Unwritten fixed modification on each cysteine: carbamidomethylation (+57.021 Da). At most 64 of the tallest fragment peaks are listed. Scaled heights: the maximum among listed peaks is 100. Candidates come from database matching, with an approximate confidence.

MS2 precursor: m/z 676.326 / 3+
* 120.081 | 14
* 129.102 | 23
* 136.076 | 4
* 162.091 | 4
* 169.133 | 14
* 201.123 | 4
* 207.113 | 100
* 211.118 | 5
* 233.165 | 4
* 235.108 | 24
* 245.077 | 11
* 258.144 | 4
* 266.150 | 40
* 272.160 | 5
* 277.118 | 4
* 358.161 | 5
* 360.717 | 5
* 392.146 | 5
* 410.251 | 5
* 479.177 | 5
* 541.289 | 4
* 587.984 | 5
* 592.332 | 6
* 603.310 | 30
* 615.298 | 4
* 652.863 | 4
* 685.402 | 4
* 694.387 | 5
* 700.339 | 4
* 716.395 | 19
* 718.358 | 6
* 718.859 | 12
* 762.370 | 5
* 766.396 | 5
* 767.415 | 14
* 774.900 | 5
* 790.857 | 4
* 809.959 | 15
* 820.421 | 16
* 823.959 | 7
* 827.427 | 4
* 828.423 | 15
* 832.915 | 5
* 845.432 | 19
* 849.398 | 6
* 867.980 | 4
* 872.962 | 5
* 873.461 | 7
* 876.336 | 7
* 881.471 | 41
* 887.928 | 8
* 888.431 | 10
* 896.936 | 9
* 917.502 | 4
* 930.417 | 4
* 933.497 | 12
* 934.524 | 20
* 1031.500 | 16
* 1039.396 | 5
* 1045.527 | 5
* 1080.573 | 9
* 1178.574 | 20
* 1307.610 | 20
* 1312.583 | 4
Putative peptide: SFEDIKEFGEEIARLED (0.99)
Mods: none | Elemental formula: C89H135N21O33 | Bond coverage: 9 of 16 | Protein: Transcriptional repressor NrdR (nrdR, P0A8D2) | Location: 133-149 | Measured neutral mass: 2025.956 Da
Interpreted peaks: y(5) (603.310) | y(6) (716.395) | y(7) (845.432) | y(9) (1031.500) | y(10) (1178.574) | y(11) (1307.610) | y(12)^2 (718.358) | y(13)^2 (774.900) | y(15)^2 (896.936) | b(2) (235.108) | b(4) (479.177) | b(7) (849.398) | y(2)-18 (245.077) | y(3)-18 (358.161) | y(7)-18 (827.427) | y(15)-18^2 (887.928) | a(2) (207.113) | internal KE (258.144) | internal FE (277.118) | internal FED (392.146) | immonium F (120.081) | y(15)-18^2 iso1 (888.431)

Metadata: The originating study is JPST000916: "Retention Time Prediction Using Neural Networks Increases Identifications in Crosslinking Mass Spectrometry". Source species: Escherichia coli. Sample details: material: Fanconi anaemia monoubiquitin ligase complex; extract: SCX fractionation; fraction: SCX 25 to 28. Protein cleavage by trypsin. Mass spectrometer: Q Exactive.